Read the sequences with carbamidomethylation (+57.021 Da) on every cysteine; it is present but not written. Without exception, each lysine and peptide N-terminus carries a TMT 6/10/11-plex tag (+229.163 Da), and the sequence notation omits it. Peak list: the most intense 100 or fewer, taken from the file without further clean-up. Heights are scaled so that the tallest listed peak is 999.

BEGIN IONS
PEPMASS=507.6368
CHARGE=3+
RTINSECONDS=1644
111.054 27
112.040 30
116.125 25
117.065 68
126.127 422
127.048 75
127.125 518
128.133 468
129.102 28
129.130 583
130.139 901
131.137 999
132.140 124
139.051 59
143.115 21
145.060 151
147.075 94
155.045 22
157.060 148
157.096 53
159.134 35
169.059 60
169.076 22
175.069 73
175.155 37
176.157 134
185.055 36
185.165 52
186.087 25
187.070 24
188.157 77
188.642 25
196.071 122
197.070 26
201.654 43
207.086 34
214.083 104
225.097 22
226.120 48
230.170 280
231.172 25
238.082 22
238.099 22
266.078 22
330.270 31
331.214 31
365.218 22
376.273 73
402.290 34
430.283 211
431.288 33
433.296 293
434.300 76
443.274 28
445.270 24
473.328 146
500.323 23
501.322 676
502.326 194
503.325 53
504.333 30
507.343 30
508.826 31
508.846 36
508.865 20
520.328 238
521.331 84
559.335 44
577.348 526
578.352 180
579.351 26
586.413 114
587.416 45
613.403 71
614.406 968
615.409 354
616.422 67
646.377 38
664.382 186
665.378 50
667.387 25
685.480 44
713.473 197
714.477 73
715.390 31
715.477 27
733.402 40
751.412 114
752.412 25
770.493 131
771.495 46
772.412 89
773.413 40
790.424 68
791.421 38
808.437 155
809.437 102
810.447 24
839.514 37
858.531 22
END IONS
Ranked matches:
- TVALVGSSGSGK	0.99
Modified residues: only the fixed ones
Mass error: -5.9 ppm
Matched intensity: 86%
Cleavages seen: 11 of 11
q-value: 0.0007
Marked peaks:
376.273  y1
188.642  y1(2+)
433.296  y2
520.328  y3
577.348  y4
664.382  y5
751.412  y6
808.437  y7
331.214  b1
430.283  b2
501.322  b3
614.406  b4
713.473  b5
770.493  b6
559.335  y4-H2O
646.377  y5-H2O
733.402  y6-H2O
790.424  y7-H2O
839.514  b7-H2O
402.290  a2
473.328  a3
586.413  a4
685.480  a5
117.065  int. GS-CO
127.048  int. GS-H2O
129.102  int. VG-CO
145.060  int. GS
147.075  int. SS-CO
157.060  int. SS-H2O
157.096  int. VG
175.069  int. SS
230.170  intact tag
126.127  tag reporter
127.125  tag reporter
128.133  tag reporter
129.130  tag reporter
130.139  tag reporter
131.137  tag reporter
132.140  tag reporter isotope
231.172  intact tag isotope
431.288  b2 isotope
434.300  y2 isotope
502.326  b3 isotope
503.325  b3 2nd isotope
504.333  b3 3rd isotope
521.331  y3 isotope
578.352  y4 isotope
579.351  y4 2nd isotope
587.416  a4 isotope
615.409  b4 isotope
714.477  b5 isotope
715.477  b5 2nd isotope
752.412  y6 isotope
771.495  b6 isotope
791.421  y7-H2O isotope
809.437  y7 isotope
810.447  y7 2nd isotope

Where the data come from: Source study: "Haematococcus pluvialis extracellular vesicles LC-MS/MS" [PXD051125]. Sample details: organism: Haematococcus pluvialis; material: extracellular vesicles from culture medium; treatment: high light (350 µmol/m2/s) and sodium acetate (45 mM) stress; extract: exosome protein extraction kit, tryptic peptides; method: TMT labelling, HPLC fractionation, LC-MS/MS. The proteins were cleaved with trypsin.